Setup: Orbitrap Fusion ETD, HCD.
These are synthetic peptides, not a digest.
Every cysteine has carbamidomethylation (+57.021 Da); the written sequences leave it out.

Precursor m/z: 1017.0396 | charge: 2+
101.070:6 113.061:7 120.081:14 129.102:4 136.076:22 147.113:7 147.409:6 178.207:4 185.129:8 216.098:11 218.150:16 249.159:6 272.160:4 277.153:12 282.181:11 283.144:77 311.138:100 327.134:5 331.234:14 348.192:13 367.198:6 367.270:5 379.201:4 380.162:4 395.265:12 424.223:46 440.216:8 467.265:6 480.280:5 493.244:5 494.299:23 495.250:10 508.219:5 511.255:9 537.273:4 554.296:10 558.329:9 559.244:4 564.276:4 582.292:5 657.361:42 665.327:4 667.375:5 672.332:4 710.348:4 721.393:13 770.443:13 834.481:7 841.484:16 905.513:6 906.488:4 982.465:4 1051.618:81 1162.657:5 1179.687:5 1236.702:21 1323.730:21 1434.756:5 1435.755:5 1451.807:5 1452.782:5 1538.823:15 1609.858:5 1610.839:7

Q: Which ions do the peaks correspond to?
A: 147.113 = y1+, 218.150 = y2+, 331.234 = y3+, 494.299 = y4+, 657.361 = y5+, 770.443 = y6+, 841.484 = y7+, 1051.618 = y9+, 1179.687 = y10+, 1236.702 = y11+, 1323.730 = y12+, 1451.807 = y13+, 1538.823 = y14+, 1609.858 = y15+, 311.138 = b2+, 424.223 = b3+, 582.292 = b5+, 710.348 = b6+, 982.465 = b9+, 129.102 = y1-H2O+, 1162.657 = y10-NH3+, 1434.756 = y13-NH3+, 564.276 = b5-H2O+, 283.144 = a2+, 554.296 = a5+, 185.129 = int. LA, 216.098 = int. SQ, 249.159 = int. YL-CO, 272.160 = int. LAS, 277.153 = int. YL, 282.181 = int. PLA, 327.134 = int. YY, 348.192 = int. YLA, 395.265 = int. PLAI, 440.216 = int. IYY, 511.255 = int. AIYY, 558.329 = int. PLAIY, 721.393 = int. PLAIYY, 101.070 = immonium Q, 120.081 = immonium F, 136.076 = immonium Y, 1435.755 = y13-NH3+ 13C, 1610.839 = y15+ 13C

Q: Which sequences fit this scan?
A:
#1 FYLASQSGQPLAIYYLAK	0.99

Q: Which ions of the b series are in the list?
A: b2, b3, b5, b6 and b9.